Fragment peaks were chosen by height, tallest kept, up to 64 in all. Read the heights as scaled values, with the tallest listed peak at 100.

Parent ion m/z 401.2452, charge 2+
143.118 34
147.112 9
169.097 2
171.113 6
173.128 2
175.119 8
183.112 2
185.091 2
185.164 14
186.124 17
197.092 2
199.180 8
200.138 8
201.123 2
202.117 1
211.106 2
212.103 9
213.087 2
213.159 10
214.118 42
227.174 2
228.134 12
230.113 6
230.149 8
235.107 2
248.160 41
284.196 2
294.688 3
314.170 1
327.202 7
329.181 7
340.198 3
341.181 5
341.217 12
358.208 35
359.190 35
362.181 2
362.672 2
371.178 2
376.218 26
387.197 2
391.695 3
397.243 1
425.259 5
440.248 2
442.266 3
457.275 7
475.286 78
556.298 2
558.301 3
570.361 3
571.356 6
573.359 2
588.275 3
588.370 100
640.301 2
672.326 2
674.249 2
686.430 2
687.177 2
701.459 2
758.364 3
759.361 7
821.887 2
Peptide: none found
Observed mass: 800.476 Da

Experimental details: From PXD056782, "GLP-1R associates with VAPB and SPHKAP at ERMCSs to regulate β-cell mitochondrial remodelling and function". The sample was prepared from Rattus norvegicus. Protease: trypsin. Which instrument and fragmentation? Q Exactive and HCD.